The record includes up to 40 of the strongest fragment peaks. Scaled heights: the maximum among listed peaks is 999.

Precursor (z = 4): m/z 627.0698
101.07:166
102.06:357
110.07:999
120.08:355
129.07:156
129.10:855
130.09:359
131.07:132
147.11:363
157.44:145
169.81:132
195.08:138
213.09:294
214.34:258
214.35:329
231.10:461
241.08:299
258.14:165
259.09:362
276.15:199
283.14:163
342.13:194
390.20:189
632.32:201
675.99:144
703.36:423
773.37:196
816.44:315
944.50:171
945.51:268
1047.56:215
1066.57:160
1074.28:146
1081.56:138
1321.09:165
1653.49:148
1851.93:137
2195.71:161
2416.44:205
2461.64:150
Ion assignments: 101.07 -> immonium Q | 102.06 -> a1 | 110.07 -> immonium H | 129.10 -> y1-H2O | 130.09 -> y1-NH3 | 147.11 -> y1 | 231.10 -> a2 | 241.08 -> b2-H2O | 258.14 -> y2-H2O | 259.09 -> b2 | 276.15 -> y2 | 283.14 -> internal PGQ | 342.13 -> b3-H2O | 390.20 -> y3 | 632.32 -> y5 | 703.36 -> y6 | 816.44 -> y7 | 944.50 -> y8 | 1081.56 -> y9
Sequence: EETPGQRPVVTETHQLAELNEK (strong, 90%)
Calculated monoisotopic mass: 2504.2507 Da | Precursor mass error: -0.2 ppm | Explained intensity: 61% | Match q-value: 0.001 | Organism: Mus musculus | Precursor neutral mass: 2504.250 Da

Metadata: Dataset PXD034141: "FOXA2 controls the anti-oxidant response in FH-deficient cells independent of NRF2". Species sampled: Mus musculus. Experimental condition: strain: Fh1-/- clone 1 cell line; material: cells; genotype: Fh1 knockout; treatment: normal IgG pull-down; time: 48 hours culture; extract: RIME immunoprecipitation, on-bead tryptic digest. Cleavage enzyme: trypsin. Data were collected with HCD fragmentation on Q Exactive HF.